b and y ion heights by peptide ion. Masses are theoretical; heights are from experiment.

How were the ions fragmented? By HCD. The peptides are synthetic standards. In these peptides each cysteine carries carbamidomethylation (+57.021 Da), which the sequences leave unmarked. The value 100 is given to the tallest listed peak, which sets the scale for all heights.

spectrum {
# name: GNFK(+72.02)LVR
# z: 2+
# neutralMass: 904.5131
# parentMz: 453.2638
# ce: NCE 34
M/Z  relative abundance  assignment
387.271  100  y3
587.388  75  y4
175.119  64  y1
734.456  56  y5
274.187  38  y2
172.072  27  b2
319.140  11  b3
367.732  7  y5^2+
294.197  4  y4^2+
519.256  1  b4
632.340  1  b5
}

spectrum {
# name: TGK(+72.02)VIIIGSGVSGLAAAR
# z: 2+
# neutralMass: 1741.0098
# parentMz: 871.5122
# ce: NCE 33
M/Z  relative abundance  assignment
945.511  100  y11
359.193  89  b3
1058.595  79  y12
1171.679  64  y13
1284.763  50  y14
458.261  47  b4
571.345  34  b5
1383.832  19  y15
888.490  19  y10
175.119  18  y1
801.458  17  y9
684.429  12  b6
645.368  11  y7
744.436  7  y8
388.230  5  y4
558.336  5  y6
246.156  4  y2
317.193  3  y3
797.513  3  b7
159.076  2  b2
}

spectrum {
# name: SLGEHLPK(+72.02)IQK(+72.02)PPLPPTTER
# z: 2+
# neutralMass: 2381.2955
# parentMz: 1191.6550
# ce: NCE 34
M/Z  relative abundance  assignment
1745.980  100  y14
1007.552  87  y9
524.246  83  b5
637.330  78  b6
700.362  61  y6
1335.727  22  y11
175.119  21  y1
1207.668  15  y10
1375.758  15  b11
934.499  14  b8
1859.064  13  y15
1448.811  13  y12
910.499  7  y8
734.383  7  b7
1047.583  7  b9
1682.948  7  b14
603.310  5  y5
989.554  5  b17^2+
258.145  5  b3
1648.927  4  y13
405.209  4  y3
387.187  4  b4
}

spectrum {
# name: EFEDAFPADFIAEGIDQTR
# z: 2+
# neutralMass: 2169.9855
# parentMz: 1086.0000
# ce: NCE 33
M/Z  relative abundance  assignment
175.119  100  y1
1432.707  97  y13
277.118  56  b2
689.358  49  y6
1149.590  44  y10
1002.521  39  y9
404.225  39  y3
889.437  31  y8
}

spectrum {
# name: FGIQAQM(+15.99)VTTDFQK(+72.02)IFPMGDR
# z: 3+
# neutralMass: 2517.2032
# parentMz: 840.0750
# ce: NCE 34
M/Z  relative abundance  assignment
722.329  100  y6
575.261  97  y5
835.413  72  y7
175.119  60  y1
1035.529  43  y8
347.167  19  y3
288.134  17  y5^2+
446.240  14  b4
645.336  14  b6
792.371  13  b7
891.439  12  b8
318.181  11  b3
478.208  11  y4
517.277  11  b5
1208.562  11  b11
1163.588  9  y9
1483.689  6  b13
1425.683  5  y11
205.097  5  b2
}

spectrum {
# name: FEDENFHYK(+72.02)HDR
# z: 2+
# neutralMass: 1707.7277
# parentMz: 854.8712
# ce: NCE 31
M/Z  relative abundance  assignment
175.119  100  y1
790.384  92  y5
927.443  71  y6
627.321  42  y4
427.205  39  y3
716.816  36  y10^2+
290.146  34  y2
1074.512  32  y7
781.337  26  y11^2+
277.118  26  b2
659.302  23  y9^2+
392.145  23  b3
1188.554  23  y8
594.781  22  y8^2+
464.225  21  y6^2+
919.358  18  b7
1432.624  13  y10
1082.421  11  b8
537.759  10  y7^2+
521.188  10  b4
635.231  8  b5
782.299  7  b6
1419.596  6  b10
1534.623  4  b11
1282.537  2  b9
641.772  2  b9^2+
710.302  1  b10^2+
460.183  1  b7^2+
1561.667  1  y11
1317.597  1  y9
}

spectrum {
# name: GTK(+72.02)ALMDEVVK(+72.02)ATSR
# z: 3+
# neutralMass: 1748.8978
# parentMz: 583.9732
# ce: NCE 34
M/Z  relative abundance  assignment
634.352  100  y5
733.420  98  y6
434.236  78  y4
363.199  27  y3
832.489  18  y7
430.230  16  b4
175.119  15  y1
543.314  15  b5
317.680  13  y5^2+
918.424  13  b8
262.151  11  y2
367.214  10  y6^2+
359.193  10  b3
789.381  8  b7
1076.558  7  y9
272.160  7  b5^2+
674.354  6  b6
961.531  5  y8
1017.492  4  b9
1207.599  2  y10
1116.561  2  b10
159.076  2  b2
1320.683  1  y11
395.194  1  b7^2+
459.715  1  b8^2+
416.748  1  y7^2+
796.422  1  y13^2+
788.400  1  b14^2+
337.681  1  b6^2+
}

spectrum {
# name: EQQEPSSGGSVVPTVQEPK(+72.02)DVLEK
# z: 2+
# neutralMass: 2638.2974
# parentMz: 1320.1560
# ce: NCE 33
M/Z  relative abundance  assignment
1454.774  100  y12
900.504  66  y7
258.108  29  b2
386.167  15  b3
1157.605  13  y9
389.239  12  y3
1553.842  10  y13
1029.546  9  y8
1185.538  8  b12
603.335  8  y5
488.308  7  y4
515.210  7  b4
147.113  5  y1
}

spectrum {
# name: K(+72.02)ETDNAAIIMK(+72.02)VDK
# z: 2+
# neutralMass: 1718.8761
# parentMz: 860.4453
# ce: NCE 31
M/Z  relative abundance  assignment
147.113  100  y1
692.365  60  y5
330.166  58  b2
989.570  42  y8
805.449  40  y6
431.214  38  b3
561.324  26  y4
262.140  24  y2
1060.607  24  y9
918.533  23  y7
1390.725  18  y12
361.208  18  y3
731.321  12  b6
546.241  12  b4
802.358  11  b7
1289.677  10  y11
915.442  8  b8
1174.650  5  y10
1519.767  2  y13
729.879  1  b12^2+
}